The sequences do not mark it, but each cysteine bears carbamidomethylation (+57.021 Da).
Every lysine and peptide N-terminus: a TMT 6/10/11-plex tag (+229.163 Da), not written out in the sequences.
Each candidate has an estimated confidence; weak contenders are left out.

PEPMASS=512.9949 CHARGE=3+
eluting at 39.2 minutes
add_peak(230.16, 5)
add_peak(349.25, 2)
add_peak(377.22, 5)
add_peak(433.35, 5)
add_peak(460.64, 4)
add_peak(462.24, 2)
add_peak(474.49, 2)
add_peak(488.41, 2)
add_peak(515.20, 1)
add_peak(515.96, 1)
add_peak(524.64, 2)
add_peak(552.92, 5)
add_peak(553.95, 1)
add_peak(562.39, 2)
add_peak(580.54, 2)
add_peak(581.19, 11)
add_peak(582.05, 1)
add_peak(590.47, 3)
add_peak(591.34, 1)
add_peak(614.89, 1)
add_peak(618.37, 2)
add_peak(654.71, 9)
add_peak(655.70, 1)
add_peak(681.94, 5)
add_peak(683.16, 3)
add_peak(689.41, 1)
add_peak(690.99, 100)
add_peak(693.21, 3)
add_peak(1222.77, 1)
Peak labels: 377.22 [b1], 433.35 [y2], 460.64 [y4++], 524.64 [y5++], 552.92 [b5++], 562.39 [y3], 581.19 [y6++ or b6++], 590.47 [a3]
Candidate: FIQKEGK
Assignment confidence: 99%
Mods: only the fixed ones
Elemental formula: C63[13C]12H124N13[15N]3O17
Precursor mass error: -1.0 ppm
Intensity explained: 20%
Observed mass: 1535.963 Da
Residues the ladder does not order: G6-K7

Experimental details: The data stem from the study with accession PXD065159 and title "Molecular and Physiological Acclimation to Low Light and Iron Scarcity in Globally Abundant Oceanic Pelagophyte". Sample species: Pelagomonas calceolata. Sample details: strain: CCMP1756; material: cells; medium: Aquil synthetic seawater; mixed conditions: iron replete, deplete and resupply at high and low light, day and night, plus pooled reference; fraction: 9. Digestion enzyme: trypsin. Setup: LTQ Orbitrap Velos, CID. Fragments were measured at unit resolution, so match them within 0.5 m/z.